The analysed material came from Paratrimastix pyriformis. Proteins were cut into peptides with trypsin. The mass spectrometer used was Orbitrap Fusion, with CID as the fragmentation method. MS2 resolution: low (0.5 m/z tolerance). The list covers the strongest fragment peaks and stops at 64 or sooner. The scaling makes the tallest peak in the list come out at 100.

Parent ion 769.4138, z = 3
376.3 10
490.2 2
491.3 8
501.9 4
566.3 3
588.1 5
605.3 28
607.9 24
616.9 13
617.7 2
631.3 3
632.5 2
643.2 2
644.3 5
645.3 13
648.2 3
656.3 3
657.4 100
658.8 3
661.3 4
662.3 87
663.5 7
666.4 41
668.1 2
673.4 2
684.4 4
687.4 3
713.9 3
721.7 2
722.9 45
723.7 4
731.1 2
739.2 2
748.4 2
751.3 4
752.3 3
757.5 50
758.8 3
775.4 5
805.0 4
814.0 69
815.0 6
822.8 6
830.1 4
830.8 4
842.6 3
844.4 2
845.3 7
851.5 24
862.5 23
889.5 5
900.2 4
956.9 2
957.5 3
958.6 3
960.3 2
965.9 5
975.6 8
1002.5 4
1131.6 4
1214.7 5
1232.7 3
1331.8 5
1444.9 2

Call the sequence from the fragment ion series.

Precursor neutral mass is 2305.220 Da (m/z 769.4138, charge state 3+).

y ladder as read from the C-terminus, with water plus a proton (19.018) as the base:
y1 376.3: +357.3 = K(+229.16)
y2 491.3: +115.0 = D
y3 605.3: +114.0 = N
y4 662.3: +57.0 = G
y5 775.4: +113.1 = L/I
y6 862.5: +87.1 = S
y7 975.6: +113.1 = L/I
Whole peptide (MH+) minus the last y ion: 1330.6 = a gap that this step does not resolve

Reading from the N-terminal end, the b series starts at a proton (1.007):
b? 889.5: +888.5 = a gap that this step does not resolve
b? 1002.5: +113.0 = L/I
b? 1131.6: +129.1 = E
b? 1232.7: +101.1 = T
b? 1331.8: +99.1 = V

Sequence with mass gaps: [gap 888.5]LETVLSLGNDK[TMT6plex]. Read L as L or I.

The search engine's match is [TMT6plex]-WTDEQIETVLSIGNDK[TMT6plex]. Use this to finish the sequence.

- [TMT6plex]-WTDEQ: calculated 888.418, observed 888.5
Total: 2305.221 Da calculated, 2305.220 Da from the precursor.

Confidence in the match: 99%
Matched peaks:
y1	376.3
y2	491.3
y3	605.3
y4	662.3
y5	775.4
y6	862.5
y7	975.6
b5	889.5
b6	1002.5
b7	1131.6
b8	1232.7
b8^2	616.9
b9	1331.8
b9^2	666.4
b10^2	722.9
b13^2	851.5
b15^2	965.9
y4-NH3	645.3
y7-NH3	958.6
b8-H2O^2	607.9
b9-H2O^2	657.4
b10-H2O^2	713.9
b12-H2O^2	814.0
b11-H2O^2 or y5-H2O	757.5
y4 iso1	663.5